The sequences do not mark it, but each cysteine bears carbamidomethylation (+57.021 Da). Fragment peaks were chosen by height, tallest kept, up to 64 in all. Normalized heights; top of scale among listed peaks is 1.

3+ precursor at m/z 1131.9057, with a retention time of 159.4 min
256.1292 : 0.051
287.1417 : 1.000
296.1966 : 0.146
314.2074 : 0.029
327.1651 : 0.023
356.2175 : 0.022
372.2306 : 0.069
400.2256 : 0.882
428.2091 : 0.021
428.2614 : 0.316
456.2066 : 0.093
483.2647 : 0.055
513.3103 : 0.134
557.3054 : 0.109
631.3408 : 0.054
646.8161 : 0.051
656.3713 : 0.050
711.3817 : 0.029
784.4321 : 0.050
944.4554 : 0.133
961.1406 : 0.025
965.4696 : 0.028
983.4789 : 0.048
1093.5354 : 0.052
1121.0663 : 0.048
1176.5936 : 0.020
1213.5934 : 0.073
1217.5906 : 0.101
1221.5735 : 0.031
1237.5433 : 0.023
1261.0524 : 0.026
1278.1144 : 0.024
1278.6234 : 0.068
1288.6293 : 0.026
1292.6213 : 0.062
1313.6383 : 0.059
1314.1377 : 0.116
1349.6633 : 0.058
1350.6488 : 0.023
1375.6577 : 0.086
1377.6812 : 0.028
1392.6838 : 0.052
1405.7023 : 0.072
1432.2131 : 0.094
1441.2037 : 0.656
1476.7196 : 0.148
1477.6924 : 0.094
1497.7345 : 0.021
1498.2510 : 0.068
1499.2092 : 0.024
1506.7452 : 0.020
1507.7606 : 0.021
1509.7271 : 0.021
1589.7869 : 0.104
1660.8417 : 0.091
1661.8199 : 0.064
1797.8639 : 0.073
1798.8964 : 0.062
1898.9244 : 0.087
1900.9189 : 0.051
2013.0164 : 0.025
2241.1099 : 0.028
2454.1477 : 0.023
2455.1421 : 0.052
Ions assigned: 428.2614 [y4]; 557.3054 [y5 +E]; 656.3713 [y6 +V]; 784.4321 [y7 +Q]; 944.4554 [y8 +C]; 1217.5906 [y11 +SSV]; 1288.6293 [y12 +A]; 1375.6577 [y13 +S]; 1476.7196 [y14 +T]; 1589.7869 [y15 +L]; 1660.8417 [y16 +A]; 1797.8639 [y17 +H]; 1898.9244 [y18 +T]; 2241.1099 [y22]; 1121.0663 [y22^2+]; 1213.5934 [y24^2+ +GQ]; 1278.1144 [y25^2+ +E]; 1313.6383 [y26^2+ +A]; 1392.6838 [y28^2+ +SA]; 1441.2037 [y29^2+ +P]; 1497.7345 [y30^2+ +L]; 287.1417 [b2 +(+42.01)-ML]; 400.2256 [b3 +L]; 513.3103 [b4 +L]; 1176.5936 [y23-NH3^2+]; 1432.2131 [y29-H2O^2+]; 372.2306 [a3]; 256.1292 [int PSA]; 327.1651 [int PSAA]; 456.2066 [int PSAAE]; 1278.6234 [y25^2+ 13C]; 1314.1377 [y26^2+ 13C]
Leading candidate: (+42.01)-MLLLPSAAEGQGTAITHALTSASSVCQVEPVGR
ID confidence: 99%
Molecular formula: C144H241N41O49S2
Precursor mass error: -3.4 ppm
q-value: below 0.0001
Source protein: DnaJ homolog subfamily C member 2 (Dnajc2, P54103)
Organism: Mus musculus
Precursor neutral mass: 3392.695 Da

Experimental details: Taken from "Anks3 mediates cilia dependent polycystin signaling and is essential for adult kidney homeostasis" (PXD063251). The origin of the sample is Mus musculus. Recorded for this sample: strain: Pkd1 flox/flox; Pax8rtTA; TetOCre; material: primary kidney cell culture; extract: anti-Anks3 immunoprecipitate, 75 kDa gel band. Digested with trypsin. Acquired on Q Exactive Plus.